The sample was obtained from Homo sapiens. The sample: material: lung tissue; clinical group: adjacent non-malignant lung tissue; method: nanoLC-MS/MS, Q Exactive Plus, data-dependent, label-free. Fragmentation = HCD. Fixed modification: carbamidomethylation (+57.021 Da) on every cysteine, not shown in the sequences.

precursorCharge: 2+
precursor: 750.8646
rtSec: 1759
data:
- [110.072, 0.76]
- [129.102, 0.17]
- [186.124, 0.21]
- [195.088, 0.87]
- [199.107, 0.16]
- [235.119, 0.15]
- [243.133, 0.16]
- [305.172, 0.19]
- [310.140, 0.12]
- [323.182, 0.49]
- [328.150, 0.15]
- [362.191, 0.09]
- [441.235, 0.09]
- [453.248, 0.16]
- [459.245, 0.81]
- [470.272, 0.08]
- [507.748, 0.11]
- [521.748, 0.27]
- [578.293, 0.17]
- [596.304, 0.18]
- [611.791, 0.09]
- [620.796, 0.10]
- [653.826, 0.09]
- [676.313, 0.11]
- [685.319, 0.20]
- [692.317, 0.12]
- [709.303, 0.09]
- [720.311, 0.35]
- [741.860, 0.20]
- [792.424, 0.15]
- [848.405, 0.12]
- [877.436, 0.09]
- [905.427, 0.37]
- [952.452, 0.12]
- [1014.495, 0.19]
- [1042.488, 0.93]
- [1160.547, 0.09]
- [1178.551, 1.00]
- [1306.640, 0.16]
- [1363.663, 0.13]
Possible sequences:
- HGKPECPVHPTEL 99%
Mods: only the fixed ones
Chemical formula: C65H101N19O20S
Precursor error: -3.0 ppm
Cleavages seen: 10 of 12
Species: Homo sapiens
Observed mass: 1499.715 Da
Residues the ladder does not order: P4-E5, P7-V8
Annotated peaks:
mz,ion
110.072,imm(H)
186.124,internal-GK
195.088,b2
199.107,internal-PT
235.119,internal-HP
243.133,y2-H2O
305.172,b3-H2O
310.140,internal-PTE-H2O
323.182,b3
328.150,internal-PTE
362.191,y3
441.235,y4-H2O
459.245,y4
521.748,b9^2+
578.293,y5-H2O
596.304,y5
611.791,b11-H2O^2+
620.796,b11^2+
653.826,y11^2+
676.313,b12-H2O^2+
685.319,b12^2+
709.303,b6
720.311,internal-PECPVH
741.860,p-H2O^2+
792.424,y7
877.436,a8
905.427,b8
952.452,y8
1014.495,a9
1042.488,b9
1160.547,y10-H2O
1178.551,y10
1306.640,y11
1363.663,y12